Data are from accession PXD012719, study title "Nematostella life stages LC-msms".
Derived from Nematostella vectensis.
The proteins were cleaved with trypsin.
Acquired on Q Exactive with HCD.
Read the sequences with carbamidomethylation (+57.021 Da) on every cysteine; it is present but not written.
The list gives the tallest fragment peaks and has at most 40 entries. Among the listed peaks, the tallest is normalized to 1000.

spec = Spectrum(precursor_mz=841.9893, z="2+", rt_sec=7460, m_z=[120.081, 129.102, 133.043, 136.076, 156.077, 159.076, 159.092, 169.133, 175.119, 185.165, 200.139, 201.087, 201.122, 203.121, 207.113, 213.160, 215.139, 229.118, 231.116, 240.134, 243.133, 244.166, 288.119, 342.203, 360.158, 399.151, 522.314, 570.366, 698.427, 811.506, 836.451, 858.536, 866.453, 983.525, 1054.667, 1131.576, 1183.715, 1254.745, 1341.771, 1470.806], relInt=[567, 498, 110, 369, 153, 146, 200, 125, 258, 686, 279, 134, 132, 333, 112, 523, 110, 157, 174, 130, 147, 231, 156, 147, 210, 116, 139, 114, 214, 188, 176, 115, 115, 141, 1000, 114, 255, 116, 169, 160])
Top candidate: VLESAEPVFLLQLPK [0.99]
Modifications: none
Chemical formula: C80H131N17O22
Theoretical neutral mass: 1681.9655 Da
Precursor neutral mass: 1681.964 Da
Stretches of unproven order: V1-L2, P7-V8, F9-L13, P14-K15
Fragment annotation:
immonium F	120.081
y1-H2O	129.102
int SA	159.076
a2	185.165
int AE	201.087
b2	213.160
int LE-CO	215.139
int LE	243.133
y2	244.166
int ESA	288.119
b3	342.203
int PVFLL	570.366
int PVFLLQ	698.427
y7	858.536
y9	1054.667
y10	1183.715
y11	1254.745
y12	1341.771
y13	1470.806